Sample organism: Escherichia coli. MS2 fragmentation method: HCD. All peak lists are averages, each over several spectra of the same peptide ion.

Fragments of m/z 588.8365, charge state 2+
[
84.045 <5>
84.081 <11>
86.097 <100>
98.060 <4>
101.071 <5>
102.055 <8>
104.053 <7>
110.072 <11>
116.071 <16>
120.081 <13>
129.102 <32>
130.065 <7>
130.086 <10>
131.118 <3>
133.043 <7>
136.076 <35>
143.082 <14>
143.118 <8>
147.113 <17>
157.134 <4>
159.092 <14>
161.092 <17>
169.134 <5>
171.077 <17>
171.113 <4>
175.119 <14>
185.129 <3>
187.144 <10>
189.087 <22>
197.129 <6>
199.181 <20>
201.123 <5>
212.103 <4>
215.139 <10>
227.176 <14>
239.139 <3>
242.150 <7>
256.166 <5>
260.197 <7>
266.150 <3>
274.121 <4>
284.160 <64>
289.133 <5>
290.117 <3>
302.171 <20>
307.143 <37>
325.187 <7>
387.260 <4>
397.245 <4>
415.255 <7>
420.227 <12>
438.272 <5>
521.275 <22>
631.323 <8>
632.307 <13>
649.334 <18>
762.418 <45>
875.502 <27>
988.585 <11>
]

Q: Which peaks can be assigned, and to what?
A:
y1+ +K	147.113
y2+ +C[Carbamidomethyl]	307.143
y3+ +L	420.227
y4+ +T	521.275
y5+ +Q	649.334
y6+ +L	762.418
y7+ +L	875.502
y8+ +L	988.585
b2+ +ST	189.087
b3+ +L	302.171
b4+ +L	415.255
y1-H2O+	129.102
y1-NH3+	130.086
y2-H2O+	289.133
y2-NH3+	290.117
y5-H2O+	631.323
y5-NH3+	632.307
b2-H2O+	171.077
b3-H2O+	284.160
b4-H2O+	397.245
a2+	161.092
a4+	387.260
TL-CO internal	187.144
TL-H2O internal	197.129
LL-CO internal	199.181
TL internal	215.139
LL internal	227.176
LQ internal	242.150
LC[Carbamidomethyl] internal	274.121
Imm-Q-NH3	84.045
Imm-K-NH3	84.081
Imm-L/I	86.097
Imm-Q	101.071
Imm-C(cam)	133.043

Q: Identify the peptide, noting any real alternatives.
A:
* STLLLQTLC[Carbamidomethyl]K	99%

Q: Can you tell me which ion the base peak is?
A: At m/z 86.097 the ion is Imm-L/I, which denotes the immonium ion of leucine or isoleucine.